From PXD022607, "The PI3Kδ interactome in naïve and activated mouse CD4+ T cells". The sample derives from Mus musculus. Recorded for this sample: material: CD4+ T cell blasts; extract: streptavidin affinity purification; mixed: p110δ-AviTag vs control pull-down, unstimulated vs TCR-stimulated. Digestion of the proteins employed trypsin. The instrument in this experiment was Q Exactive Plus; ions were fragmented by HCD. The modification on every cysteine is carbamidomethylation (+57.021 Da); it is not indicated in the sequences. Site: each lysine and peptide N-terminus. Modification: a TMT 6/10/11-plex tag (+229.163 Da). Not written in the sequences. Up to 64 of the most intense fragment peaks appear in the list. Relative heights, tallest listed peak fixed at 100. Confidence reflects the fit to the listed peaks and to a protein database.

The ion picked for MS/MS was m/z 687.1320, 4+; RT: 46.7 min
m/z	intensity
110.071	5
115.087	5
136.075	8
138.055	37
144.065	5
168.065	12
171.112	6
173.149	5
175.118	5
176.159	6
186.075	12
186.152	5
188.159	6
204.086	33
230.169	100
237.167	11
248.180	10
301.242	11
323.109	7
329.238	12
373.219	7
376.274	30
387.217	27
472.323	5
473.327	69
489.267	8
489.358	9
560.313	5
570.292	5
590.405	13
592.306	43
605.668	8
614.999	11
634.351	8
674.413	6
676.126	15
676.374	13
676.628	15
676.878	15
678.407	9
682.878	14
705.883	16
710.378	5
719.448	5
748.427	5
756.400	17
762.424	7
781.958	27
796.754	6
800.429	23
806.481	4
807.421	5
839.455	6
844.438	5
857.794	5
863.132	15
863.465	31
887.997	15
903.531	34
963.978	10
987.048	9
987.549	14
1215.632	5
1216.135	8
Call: VCAGRPTPDSQSKPSETLK (99%)
Calculated monoisotopic mass: 2744.5099 Da
Precursor mass error: -4.0 ppm
Matched intensity: 45%
Bonds covered: 12 of 18
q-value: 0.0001
Fragment matches: 230.169 [intact tag] | 301.242 [a1] | 329.238 [b1] | 376.274 [y1] | 387.217 [b5++] | 489.267 [b2] | 489.358 [y2] | 590.405 [y3] | 592.306 [b9++] | 614.999 [b13+++] | 674.413 [y8++] | 682.878 [precursor-NH3++++] | 719.448 [y4] | 756.400 [b5-NH3] | 781.958 [y10++] | 806.481 [y5] | 887.997 [y12++] | 903.531 [y6] | 987.048 [y14++] | 987.549 [y14++ isotope]